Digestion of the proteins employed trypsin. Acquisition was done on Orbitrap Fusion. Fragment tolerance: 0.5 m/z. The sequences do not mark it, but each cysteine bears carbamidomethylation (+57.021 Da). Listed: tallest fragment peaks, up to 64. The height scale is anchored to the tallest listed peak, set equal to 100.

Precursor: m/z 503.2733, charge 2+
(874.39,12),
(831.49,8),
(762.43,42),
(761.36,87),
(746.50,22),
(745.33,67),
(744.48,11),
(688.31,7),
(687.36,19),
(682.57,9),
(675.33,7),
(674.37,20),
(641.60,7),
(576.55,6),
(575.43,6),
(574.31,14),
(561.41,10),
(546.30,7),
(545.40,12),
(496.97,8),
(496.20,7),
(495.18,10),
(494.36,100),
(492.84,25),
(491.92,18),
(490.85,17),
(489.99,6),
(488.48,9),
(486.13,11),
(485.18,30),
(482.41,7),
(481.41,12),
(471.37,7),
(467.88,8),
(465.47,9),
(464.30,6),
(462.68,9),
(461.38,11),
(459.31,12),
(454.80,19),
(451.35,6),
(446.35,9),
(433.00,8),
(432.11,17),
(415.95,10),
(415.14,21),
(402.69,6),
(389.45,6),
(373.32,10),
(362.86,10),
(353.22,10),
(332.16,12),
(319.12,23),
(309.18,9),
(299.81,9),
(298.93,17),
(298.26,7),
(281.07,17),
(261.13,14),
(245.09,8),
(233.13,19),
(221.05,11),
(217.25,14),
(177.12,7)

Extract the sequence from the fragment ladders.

The neutral mass calculated from the precursor m/z 503.2733 and charge 2+ is 1004.532 Da.

y fragments, read from the C-terminus, starting with one water and one proton (19.018):
y ion 319.12: +300.10 = a gap (could be H + Y, or N + W, in either order)
y ion 432.11: +112.99 = L/I
y ion 545.40: +113.29 = L/I
y ion 674.37: +128.97 = E
y ion 761.36: +86.99 = S
y ion 874.39: +113.03 = L/I
How far from the last y ion to MH+? 131.15 = M

b ions in order from the N-terminus, measured from a proton (1.007):
b2 245.09: +244.08 = a gap (could be D + E, or F + P, or L/I + M, or M(+15.99) + P, in either order)
b3 332.16: +87.07 = S
b5 574.31: +242.15 = a gap (could be E + L/I, or K/Q + N, in either order)
b6 687.36: +113.05 = L/I
b7 744.48: +57.12 = G
b8 831.49: +87.01 = S
Final b -> MH+ less water: 156.04 = R

The matched sequence, MLSELLGSR, has a theoretical mass of 1004.532 Da. The mass differences alone cannot distinguish L from I.

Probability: 99%
Fragment assignments:
* 245.09 = b2
* 319.12 = y3
* 332.16 = b3
* 432.11 = y4
* 494.36 = precursor-H2O(2+)
* 545.40 = y5
* 574.31 = b5
* 575.43 = b5 13C
* 674.37 = y6
* 675.33 = y6 13C
* 687.36 = b6
* 688.31 = b6 13C
* 744.48 = b7
* 761.36 = y7
* 762.43 = y7 13C
* 831.49 = b8
* 874.39 = y8